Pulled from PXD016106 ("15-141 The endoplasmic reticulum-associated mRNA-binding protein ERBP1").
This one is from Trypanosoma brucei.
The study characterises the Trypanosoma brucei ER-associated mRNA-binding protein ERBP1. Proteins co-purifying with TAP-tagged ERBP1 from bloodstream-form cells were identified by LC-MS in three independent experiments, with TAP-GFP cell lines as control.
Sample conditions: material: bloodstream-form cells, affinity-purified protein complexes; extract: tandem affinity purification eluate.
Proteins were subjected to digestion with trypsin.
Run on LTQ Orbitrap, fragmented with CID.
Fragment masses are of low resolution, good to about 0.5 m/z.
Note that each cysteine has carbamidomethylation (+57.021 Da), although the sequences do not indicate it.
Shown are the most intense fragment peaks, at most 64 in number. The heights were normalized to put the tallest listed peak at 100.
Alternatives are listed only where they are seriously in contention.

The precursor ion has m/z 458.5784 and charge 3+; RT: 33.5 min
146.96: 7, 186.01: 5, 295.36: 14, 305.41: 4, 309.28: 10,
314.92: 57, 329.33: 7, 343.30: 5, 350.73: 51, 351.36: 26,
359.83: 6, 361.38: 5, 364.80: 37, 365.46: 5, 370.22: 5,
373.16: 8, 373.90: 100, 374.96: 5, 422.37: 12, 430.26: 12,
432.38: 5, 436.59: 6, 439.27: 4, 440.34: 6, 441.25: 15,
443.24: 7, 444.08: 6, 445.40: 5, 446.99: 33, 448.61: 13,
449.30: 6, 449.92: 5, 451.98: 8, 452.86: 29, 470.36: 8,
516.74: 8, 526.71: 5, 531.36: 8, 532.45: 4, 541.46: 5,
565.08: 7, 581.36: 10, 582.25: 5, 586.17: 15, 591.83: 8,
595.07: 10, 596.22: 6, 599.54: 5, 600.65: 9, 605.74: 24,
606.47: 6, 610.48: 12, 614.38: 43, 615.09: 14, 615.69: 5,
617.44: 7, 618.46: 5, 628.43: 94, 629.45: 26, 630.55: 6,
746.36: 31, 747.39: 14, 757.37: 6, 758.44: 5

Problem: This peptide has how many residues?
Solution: 12 amino acid residues.

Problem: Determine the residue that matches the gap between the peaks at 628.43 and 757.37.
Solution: The residue matching the gap of 128.94 is glutamate (E), residue mass 129.04.

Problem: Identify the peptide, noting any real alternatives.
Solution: GKHFFEPTSPVK (99%)

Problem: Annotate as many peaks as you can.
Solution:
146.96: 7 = ?, 186.01: 5 = b2+, 295.36: 14 = ?, 305.41: 4 = ?, 309.28: 10 = b5++,
314.92: 57 = y6++, 329.33: 7 = ?, 343.30: 5 = y3+, 350.73: 51 = ?, 351.36: 26 = ?,
359.83: 6 = ?, 361.38: 5 = ?, 364.80: 37 = b6-H2O++, 365.46: 5 = ?, 370.22: 5 = ?,
373.16: 8 = ?, 373.90: 100 = b6++, 374.96: 5 = ?, 422.37: 12 = b7++, 430.26: 12 = y4+,
432.38: 5 = ?, 436.59: 6 = ?, 439.27: 4 = ?, 440.34: 6 = ?, 441.25: 15 = ?,
443.24: 7 = ?, 444.08: 6 = ?, 445.40: 5 = ?, 446.99: 33 = ?, 448.61: 13 = ?,
449.30: 6 = ?, 449.92: 5 = ?, 451.98: 8 = ?, 452.86: 29 = ?, 470.36: 8 = b4+,
516.74: 8 = b9++, 526.71: 5 = ?, 531.36: 8 = y5+, 532.45: 4 = ?, 541.46: 5 = ?,
565.08: 7 = ?, 581.36: 10 = ?, 582.25: 5 = ?, 586.17: 15 = ?, 591.83: 8 = ?,
595.07: 10 = y10++, 596.22: 6 = ?, 599.54: 5 = ?, 600.65: 9 = ?, 605.74: 24 = ?,
606.47: 6 = ?, 610.48: 12 = ?, 614.38: 43 = b11++, 615.09: 14 = ?, 615.69: 5 = ?,
617.44: 7 = b5+, 618.46: 5 = ?, 628.43: 94 = y6+, 629.45: 26 = y6+ iso1, 630.55: 6 = ?,
746.36: 31 = b6+, 747.39: 14 = b6+ iso1, 757.37: 6 = y7+, 758.44: 5 = ?

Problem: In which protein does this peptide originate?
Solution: Uncharacterized protein (Tb10.61.3130, Q388M0), residues 389 to 400.

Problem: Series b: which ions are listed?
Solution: b2, b4, b5, b6, b7, b9 and b11.